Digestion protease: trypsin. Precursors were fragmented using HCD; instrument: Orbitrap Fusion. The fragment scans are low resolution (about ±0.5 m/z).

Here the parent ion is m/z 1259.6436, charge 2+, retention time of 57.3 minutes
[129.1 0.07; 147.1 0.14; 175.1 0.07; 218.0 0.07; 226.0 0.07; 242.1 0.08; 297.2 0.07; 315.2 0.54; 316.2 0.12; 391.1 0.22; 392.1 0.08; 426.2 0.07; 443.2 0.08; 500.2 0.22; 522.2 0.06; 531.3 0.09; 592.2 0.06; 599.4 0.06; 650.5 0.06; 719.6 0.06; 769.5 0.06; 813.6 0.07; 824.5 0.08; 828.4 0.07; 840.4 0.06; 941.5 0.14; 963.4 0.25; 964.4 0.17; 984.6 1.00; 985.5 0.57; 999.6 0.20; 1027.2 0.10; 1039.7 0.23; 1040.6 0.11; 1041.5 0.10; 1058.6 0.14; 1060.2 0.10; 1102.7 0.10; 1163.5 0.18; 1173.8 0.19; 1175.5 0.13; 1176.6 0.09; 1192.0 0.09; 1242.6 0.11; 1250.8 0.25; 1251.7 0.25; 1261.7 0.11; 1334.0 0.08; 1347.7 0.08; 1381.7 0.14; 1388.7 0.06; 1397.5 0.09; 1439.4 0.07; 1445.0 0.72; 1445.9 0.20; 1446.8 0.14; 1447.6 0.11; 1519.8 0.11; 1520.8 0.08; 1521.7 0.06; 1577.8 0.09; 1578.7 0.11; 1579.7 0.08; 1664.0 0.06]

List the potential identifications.
GDRTTPSIIAYTQDGETLVGQPAK [very strong, 99%]

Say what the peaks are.
984.6 a10; 315.2 y3; 1250.8 parent-H2O++; 500.2 y5; 999.6 y10; 1173.8 y22++; 941.5 b9; 147.1 y1; 1175.5 b11; 1242.6 y12; 1578.7 y15 isotope; 1519.8 b14; 1102.7 b21++; 531.3 b5; 1577.8 y15; 1176.6 b11 isotope; 1520.8 b14 isotope; 443.2 y4; 297.2 y3-H2O; 813.6 y8; 828.4 b8; 218.0 y2; 129.1 y1-H2O; 426.2 y4-NH3; 599.4 y6

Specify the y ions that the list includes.
y1, y2, y3, y4, y5, y6, y8, y10, y12, y15 and y22.

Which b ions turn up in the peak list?
b5, b8, b9, b11, b14 and b21.